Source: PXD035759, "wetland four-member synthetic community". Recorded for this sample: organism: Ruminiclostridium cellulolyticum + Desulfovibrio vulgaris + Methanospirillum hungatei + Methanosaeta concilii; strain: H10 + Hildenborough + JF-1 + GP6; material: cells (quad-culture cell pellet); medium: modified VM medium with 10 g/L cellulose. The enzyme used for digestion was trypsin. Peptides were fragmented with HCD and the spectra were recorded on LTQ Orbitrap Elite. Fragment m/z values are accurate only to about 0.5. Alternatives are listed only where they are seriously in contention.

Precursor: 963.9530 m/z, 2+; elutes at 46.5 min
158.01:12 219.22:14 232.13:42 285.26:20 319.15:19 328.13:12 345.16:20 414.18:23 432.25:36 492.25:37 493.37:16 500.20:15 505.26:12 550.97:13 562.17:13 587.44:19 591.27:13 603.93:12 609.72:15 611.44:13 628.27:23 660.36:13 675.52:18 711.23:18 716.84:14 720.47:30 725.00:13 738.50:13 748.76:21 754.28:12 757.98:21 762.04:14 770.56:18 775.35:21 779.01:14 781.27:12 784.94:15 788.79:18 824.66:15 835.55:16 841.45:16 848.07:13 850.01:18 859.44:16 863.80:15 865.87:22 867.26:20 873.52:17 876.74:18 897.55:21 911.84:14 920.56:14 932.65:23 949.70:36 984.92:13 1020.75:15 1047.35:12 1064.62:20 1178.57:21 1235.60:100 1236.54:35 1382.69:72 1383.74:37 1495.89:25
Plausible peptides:
- LGNM[Oxidation]IFGNDNDEVFIGR - 99%
PTMs: oxidation on M4 | Precursor error: -1.4 ppm | Explained intensity: 48% | Measured neutral mass: 1925.891 Da
Marked peaks: 232.13 = y2, 285.26 = b3, 345.16 = y3, 414.18 = b4-H2O, 432.25 = b4, 492.25 = y4, 493.37 = y4+i, 591.27 = y5, 675.52 = b6-NH3, 720.47 = y6, 748.76 = y13²⁺, 835.55 = y7, 949.70 = y8, 1064.62 = y9, 1178.57 = y10, 1235.60 = y11, 1236.54 = y11+i, 1382.69 = y12, 1383.74 = y12+i, 1495.89 = y13